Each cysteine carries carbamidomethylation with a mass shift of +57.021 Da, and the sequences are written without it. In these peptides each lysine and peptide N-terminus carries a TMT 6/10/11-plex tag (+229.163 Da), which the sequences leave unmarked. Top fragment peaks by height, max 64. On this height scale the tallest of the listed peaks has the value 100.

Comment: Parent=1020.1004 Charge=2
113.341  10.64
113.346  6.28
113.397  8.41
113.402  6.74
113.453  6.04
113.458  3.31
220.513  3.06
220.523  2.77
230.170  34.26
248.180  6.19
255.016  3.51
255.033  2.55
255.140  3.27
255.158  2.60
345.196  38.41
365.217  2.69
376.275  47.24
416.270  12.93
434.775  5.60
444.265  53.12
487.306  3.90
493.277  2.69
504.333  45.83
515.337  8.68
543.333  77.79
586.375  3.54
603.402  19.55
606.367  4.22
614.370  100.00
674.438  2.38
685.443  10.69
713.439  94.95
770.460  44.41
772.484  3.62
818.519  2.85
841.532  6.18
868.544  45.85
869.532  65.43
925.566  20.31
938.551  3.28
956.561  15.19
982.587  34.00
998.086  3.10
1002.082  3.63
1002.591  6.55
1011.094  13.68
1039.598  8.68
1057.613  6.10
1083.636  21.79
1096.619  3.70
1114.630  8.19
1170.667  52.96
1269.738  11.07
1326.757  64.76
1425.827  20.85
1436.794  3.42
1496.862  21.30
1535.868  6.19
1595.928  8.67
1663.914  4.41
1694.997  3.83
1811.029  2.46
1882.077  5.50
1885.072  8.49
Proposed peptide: DVVAVGVSTGGPPAVQK
Est. probability: 0.99
Alternatives: none
Modifications: only the fixed ones | Cleavages seen: 15 of 16 | Protein match: Protein-glutamate methylesterase/protein-glutamine glutaminase (cheB, A0A6P1ZIT9) | Location: 171-187 | Species: Oceanidesulfovibrio marinus | Precursor neutral mass: 2038.186 Da | Stretches of unproven order: none
Peak annotations:
m/z 230.170: intact tag
m/z 345.196: b1
m/z 365.217: internal PPAV
m/z 376.275: y1
m/z 416.270: a2
m/z 444.265: b2
m/z 487.306: y2-17
m/z 493.277: internal PPAVQ
m/z 504.333: y2
m/z 515.337: a3
m/z 543.333: b3
m/z 586.375: y3-17
m/z 603.402: y3
m/z 614.370: b4
m/z 674.438: y4
m/z 685.443: a5
m/z 713.439: b5
m/z 770.460: b6
m/z 841.532: a7
m/z 868.544: y6
m/z 869.532: b7
m/z 925.566: y7
m/z 938.551: b8-18
m/z 956.561: b8
m/z 982.587: y8
m/z 1011.094: p-18(2+)
m/z 1039.598: b9-18
m/z 1057.613: b9
m/z 1083.636: y9
m/z 1096.619: b10-18
m/z 1114.630: b10
m/z 1170.667: y10
m/z 1269.738: y11
m/z 1326.757: y12
m/z 1425.827: y13
m/z 1436.794: b14
m/z 1496.862: y14
m/z 1535.868: b15
m/z 1595.928: y15
m/z 1663.914: b16
m/z 1694.997: y16

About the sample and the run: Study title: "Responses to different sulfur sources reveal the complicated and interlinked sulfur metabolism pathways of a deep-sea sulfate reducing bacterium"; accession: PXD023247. The biological source of the sample is Oceanidesulfovibrio marinus. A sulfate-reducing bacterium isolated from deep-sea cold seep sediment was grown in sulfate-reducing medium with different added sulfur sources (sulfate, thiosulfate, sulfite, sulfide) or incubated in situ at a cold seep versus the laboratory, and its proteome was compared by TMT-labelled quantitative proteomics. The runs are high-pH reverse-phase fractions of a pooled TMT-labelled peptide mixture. Cells lysed by sonication in 8 M urea; reduced, alkylated, trypsin digested; TMT labelled, pooled; high-pH reverse-phase fractionation; nanoLC-MS/MS on Q Exactive Plus, NSI positive mode, data-dependent acquisition. The sample: run type: fraction series; strain: CS1; material: cells. Cleaved with trypsin. Recorded with HCD fragmentation (instrument: Q Exactive Plus).